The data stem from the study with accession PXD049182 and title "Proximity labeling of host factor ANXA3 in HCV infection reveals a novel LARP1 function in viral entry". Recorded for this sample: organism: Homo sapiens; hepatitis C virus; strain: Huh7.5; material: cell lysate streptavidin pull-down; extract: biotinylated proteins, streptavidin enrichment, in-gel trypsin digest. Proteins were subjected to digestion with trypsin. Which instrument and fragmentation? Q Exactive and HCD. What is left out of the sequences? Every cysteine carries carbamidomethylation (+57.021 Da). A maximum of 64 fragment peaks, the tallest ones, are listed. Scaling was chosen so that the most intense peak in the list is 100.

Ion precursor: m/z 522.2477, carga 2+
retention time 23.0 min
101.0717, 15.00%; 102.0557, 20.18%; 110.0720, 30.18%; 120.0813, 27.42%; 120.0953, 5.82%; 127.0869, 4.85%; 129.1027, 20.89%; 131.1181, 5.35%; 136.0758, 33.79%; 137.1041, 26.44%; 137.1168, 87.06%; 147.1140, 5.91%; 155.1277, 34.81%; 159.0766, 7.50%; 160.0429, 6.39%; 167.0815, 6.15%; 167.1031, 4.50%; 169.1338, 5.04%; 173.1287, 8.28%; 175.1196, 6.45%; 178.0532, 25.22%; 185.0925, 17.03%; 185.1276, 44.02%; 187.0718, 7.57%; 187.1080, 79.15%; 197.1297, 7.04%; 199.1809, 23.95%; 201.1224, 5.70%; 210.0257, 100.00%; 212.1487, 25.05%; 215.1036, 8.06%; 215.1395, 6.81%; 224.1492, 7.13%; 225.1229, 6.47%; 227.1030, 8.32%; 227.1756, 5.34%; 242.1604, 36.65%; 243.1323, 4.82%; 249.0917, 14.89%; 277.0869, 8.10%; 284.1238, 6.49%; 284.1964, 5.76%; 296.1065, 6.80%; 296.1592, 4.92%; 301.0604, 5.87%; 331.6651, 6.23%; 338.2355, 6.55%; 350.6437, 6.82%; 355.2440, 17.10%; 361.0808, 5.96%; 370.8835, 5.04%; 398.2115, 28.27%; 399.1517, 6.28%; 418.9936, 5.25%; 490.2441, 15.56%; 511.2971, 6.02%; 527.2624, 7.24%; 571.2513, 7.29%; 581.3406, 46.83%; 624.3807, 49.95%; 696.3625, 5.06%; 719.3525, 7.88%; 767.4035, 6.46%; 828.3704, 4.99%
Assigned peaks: y1+ at 155.1277; y2+ at 242.1604; y3+ at 355.2440; y5+ at 581.3406; y6+ at 696.3625; y7+ at 767.4035; b2+ at 277.0869; y1-H2O+ at 137.1168; y2-H2O+ at 224.1492; b3-CH4SO+ at 284.1238; b4-CH4SO+ at 399.1517; a2+ at 249.0917; p-CH4SO++ at 490.2441; immonium E at 102.0557
Candidate: M(ox)EADPELSK(+8)
Est. probability: 99%
Runners-up: none found
Mods: oxidation on M1 and a heavy SILAC label on K9
Precursor error: +7.3 ppm
Matched intensity: 29%
Bond coverage: 6 of 8
From protein: U5 small nuclear ribonucleoprotein 200 kDa helicase (SNRNP200, O75643)
Residues: 350-358
Measured neutral mass: 1042.481 Da
Residues the ladder does not order: M1-E2, P5-E6